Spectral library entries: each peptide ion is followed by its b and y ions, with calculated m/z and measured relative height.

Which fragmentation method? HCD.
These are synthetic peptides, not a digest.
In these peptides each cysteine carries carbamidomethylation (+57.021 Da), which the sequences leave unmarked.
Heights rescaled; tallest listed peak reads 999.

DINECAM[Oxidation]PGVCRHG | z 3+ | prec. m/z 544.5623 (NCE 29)
229.118/382 [b2+] 343.161/152 [b3+] 343.164/152 [y6++] 391.690/232 [y7++] 465.208/81 [y8++] 500.726/149 [y9++] 529.230/122 [y4+] 580.742/391 [y10++] 645.263/204 [y11++] 702.284/999 [y12++]
703.272/195 [b6+] 782.373/633 [y7+]

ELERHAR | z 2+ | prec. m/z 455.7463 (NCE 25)
175.119/902 [y1+] 246.156/41 [y2+] 270.162/811 [y4++] 383.215/307 [y3+] 391.225/999 [y6++] 528.278/161 [b4+] 665.337/52 [b5+] 736.374/558 [b6+]

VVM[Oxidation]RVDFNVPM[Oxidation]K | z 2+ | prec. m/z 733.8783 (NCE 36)
147.113/355 [y1+] 199.144/53 [b2+] 294.148/212 [y2+] 391.201/999 [y3+] 489.247/65 [b8++] 716.376/202 [b6+] 863.444/134 [b7+] 977.487/532 [b8+] 1076.556/447 [b9+] 1320.644/42 [b11+]